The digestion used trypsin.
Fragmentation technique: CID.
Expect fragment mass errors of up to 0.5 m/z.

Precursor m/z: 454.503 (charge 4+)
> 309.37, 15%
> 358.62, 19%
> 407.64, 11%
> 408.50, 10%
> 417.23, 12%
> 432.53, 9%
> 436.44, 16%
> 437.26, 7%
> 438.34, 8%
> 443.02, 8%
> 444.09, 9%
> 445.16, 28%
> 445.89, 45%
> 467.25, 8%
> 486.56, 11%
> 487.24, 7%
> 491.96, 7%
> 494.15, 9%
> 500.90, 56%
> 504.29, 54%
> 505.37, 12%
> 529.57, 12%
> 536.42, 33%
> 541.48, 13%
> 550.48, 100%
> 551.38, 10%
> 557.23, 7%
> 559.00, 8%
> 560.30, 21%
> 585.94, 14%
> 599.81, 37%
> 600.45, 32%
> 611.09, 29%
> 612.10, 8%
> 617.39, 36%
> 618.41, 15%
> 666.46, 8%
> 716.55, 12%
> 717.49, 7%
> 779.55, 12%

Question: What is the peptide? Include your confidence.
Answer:
- HANSGKYEIVVLSNRK (firm)

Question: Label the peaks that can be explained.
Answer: 417.23 [y3 +NRK], 504.29 [y4 +S], 617.39 [y5 +L], 309.37 [y5(2+)], 716.55 [y6 +V], 529.57 [y9(2+) +EIV], 611.09 [y10(2+) +Y], 536.42 [y14(3+)], 560.30 [y15(3+) +A], 467.25 [b5], 444.09 [b8(2+) +KYE], 500.90 [b9(2+) +I], 550.48 [b10(2+) +V], 599.81 [b11(2+) +V], 557.23 [b15(3+)], 487.24 [y4-17], 491.96 [b9-18(2+)], 541.48 [b10-18(2+)], 505.37 [y4 13C], 618.41 [y5 13C], 717.49 [y6 13C]